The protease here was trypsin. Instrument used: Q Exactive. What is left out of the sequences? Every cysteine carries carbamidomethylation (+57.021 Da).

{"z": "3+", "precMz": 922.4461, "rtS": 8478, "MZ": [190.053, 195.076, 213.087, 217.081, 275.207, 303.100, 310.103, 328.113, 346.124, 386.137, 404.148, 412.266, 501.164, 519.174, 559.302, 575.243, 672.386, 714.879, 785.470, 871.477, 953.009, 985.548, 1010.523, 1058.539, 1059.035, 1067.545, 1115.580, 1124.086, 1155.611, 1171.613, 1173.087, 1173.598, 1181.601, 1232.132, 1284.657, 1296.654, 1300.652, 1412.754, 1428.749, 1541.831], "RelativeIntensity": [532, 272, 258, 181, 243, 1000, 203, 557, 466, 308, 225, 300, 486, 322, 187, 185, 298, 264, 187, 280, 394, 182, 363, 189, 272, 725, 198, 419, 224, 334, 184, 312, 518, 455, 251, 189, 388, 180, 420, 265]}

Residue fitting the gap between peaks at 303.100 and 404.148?
That is a gap of 101.048, so it matches threonine (T) (residue mass 101.048).

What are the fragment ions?
y2 at 275.207, y3 at 412.266, y4 at 559.302, y5 at 672.386, y6 at 785.470, y8 at 985.548, y10 at 1171.613, y11 at 1300.652, y12 at 1428.749, y12++ at 714.879, y13 at 1541.831, y15++ at 871.477, y16++ at 953.009, y17++ at 1010.523, y18++ at 1067.545, y19++ at 1124.086, y20++ at 1181.601, y21++ at 1232.132, y22++ at 1296.654, b2 at 303.100, b3 at 404.148, b4 at 519.174, y18-H2O++ at 1058.539, y18-NH3++ at 1059.035, y19-NH3++ at 1115.580, y20-NH3++ at 1173.087, b3-H2O at 386.137, b4-H2O at 501.164, TD internal at 217.081, ETD-H2O internal at 328.113, ETD internal at 346.124, y20-NH3++ M+1 at 1173.598

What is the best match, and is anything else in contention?
(+42.01)-METDLNDYTVIKEGEAEILM(+15.99)HKK
ID confidence: strong, 90%

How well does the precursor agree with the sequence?
The m/z calculates to 922.4506, so the error is -4.9 ppm.